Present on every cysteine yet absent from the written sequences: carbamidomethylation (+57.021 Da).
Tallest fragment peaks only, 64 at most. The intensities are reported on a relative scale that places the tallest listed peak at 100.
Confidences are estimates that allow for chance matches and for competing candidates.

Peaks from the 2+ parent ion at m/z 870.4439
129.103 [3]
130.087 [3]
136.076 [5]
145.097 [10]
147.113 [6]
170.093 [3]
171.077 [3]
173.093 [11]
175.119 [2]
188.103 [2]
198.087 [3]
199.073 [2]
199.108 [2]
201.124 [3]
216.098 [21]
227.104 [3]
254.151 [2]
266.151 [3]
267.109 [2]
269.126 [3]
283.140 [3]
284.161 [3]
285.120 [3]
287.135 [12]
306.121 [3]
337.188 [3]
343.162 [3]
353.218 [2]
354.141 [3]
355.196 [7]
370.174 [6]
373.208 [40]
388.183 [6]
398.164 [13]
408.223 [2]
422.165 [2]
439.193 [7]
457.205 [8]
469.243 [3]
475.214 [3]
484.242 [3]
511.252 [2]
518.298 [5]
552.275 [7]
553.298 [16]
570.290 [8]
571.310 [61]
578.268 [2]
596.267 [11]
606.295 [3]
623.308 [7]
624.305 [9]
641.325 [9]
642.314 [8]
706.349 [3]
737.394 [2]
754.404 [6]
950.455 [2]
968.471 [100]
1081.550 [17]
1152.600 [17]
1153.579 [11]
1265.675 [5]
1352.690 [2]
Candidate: TANTSIALPGQDPTPEK - firm
Molecular formula: C74H122N20O28; From protein: Cryptochrome DASH (SMACR_01274, A0A8S8ZWB4); Species: Sordaria macrospora; Order not fixed by the main ion series: T1-A2, P9-D12, P13-T14, P15-E16
What each peak is: y(9)+ (968.471) | y(5)+ (571.310) | y(3)+ (373.208) | internal-NT (216.098) | y(10)+ (1081.550) | y(11)+ (1152.600) | y(5)-H2O+ (553.298) | b(3)+ (287.135) | b(2)+ (173.093) | internal-PGQDPT (596.267) | a(2)+ (145.097) | b(7)-H2O+ (641.325) | b(5)-H2O+ (457.205) | b(7)-NH3+ (642.314) | b(6)-H2O+ (570.290) | y(3)-H2O+ (355.196) | b(4)+ (388.183) | y(1)+ (147.113) | b(8)-H2O+ (754.404) | b(4)-H2O+ (370.174) | y(12)+ (1265.675) | y(1)-H2O+ (129.103) | internal-NT-H2O (198.087) | internal-PGQ (283.140) | internal-SI (201.124) | internal-PE (227.104) | b(3)-H2O+ (269.126) | y(1)-NH3+ (130.087) | b(5)+ (475.214) | y(9)-H2O+ (950.455) | internal-PT (199.108) | internal-NT-CO (188.103)

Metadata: Organism: Sordaria macrospora. Sample details: material: mycelium, biotin affinity-enriched proteins; medium: Biomalt maize medium. The protease here was trypsin. MS/MS acquired on Q Exactive HF. These are deconvoluted peaks, so an ion of higher charge, the precursor included, can appear at its 1+ m/z.